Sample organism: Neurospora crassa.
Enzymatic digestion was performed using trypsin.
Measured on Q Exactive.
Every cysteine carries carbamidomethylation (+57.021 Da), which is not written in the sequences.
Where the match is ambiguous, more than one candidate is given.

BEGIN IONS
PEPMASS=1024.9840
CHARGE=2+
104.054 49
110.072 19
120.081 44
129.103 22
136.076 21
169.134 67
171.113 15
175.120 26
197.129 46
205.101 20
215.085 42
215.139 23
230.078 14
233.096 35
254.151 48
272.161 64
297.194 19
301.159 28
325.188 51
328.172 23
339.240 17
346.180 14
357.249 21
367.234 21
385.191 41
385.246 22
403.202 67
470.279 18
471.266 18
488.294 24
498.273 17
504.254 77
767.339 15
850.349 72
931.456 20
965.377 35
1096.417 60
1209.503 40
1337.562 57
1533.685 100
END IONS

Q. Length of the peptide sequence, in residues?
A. Residues: 20.

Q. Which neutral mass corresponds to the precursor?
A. (m/z − 1.00728) × 2 = 2047.953 Da.

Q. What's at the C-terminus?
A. Arginine, symbol R.

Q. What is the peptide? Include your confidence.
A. MTLGLPVGAIMN[Deamidated]CADNSGAR
Estimated confidence: 0.99

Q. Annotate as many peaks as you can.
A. 104.05 immonium M, 169.13 PV-CO internal, 171.11 LG internal, 175.12 y1, 197.13 PV internal, 205.10 a2, 215.09 b2-H2O, 215.14 TL internal, 230.08 DN internal, 233.10 b2, 254.15 PVG internal, 272.16 TLG internal, 325.19 PVGA internal, 328.17 b3-H2O, 346.18 b3, 367.23 GLPV internal, 385.19 b4-H2O, 385.25 TLGL internal, 403.20 b4, 498.27 b5-H2O, 504.25 y5, 767.34 y15^2+, 850.35 y8, 965.38 y9, 1096.42 y10, 1209.50 y11, 1337.56 y13, 1533.69 y15

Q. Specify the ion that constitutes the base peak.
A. The ion at m/z 1533.685 is y15, corresponding to the last 15 residues (PVGAIMNCADNSGAR), charge 1+.

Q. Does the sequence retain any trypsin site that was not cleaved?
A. No missed cleavages.

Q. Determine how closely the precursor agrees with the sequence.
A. The theoretical value, m/z 1024.9817, yields a relative error of +2.2 ppm.

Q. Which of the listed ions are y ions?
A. y1, y5, y8, y9, y10, y11, y13 and y15.